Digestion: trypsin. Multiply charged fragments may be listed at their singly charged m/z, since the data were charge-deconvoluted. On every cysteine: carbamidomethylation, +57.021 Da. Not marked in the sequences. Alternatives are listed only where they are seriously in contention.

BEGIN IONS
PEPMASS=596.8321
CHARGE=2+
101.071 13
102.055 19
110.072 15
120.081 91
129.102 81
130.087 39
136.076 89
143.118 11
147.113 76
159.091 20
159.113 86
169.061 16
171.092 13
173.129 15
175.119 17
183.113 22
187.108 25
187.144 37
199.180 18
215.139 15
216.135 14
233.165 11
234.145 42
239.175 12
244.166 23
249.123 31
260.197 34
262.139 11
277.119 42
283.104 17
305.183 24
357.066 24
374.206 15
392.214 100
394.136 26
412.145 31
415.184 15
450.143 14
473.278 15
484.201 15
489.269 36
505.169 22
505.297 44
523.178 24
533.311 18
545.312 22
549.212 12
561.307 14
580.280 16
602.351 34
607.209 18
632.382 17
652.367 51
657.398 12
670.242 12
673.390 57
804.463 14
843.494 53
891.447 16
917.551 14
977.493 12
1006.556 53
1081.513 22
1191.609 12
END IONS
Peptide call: SVYGLALGGLDK (confidence 99%)
Modifications: none
Formula: C54H89N13O17
Calculated monoisotopic mass: 1191.6499 Da
Mass error: -0.2 ppm
Matched intensity: 35%
Observed mass: 1191.650 Da
Residues whose order the peaks leave open: S1-V2, G4-L5, G8-L10
Identified fragments:
m/z 136.076: imm. Y
m/z 159.113: a2
m/z 129.102: y1-H2O
m/z 147.113: y1
m/z 673.390: y7
m/z 843.494: y9
m/z 1006.556: y10
m/z 130.087: y1-NH3
m/z 489.269: y5
m/z 602.351: y6
m/z 187.108: b2
m/z 262.139: y2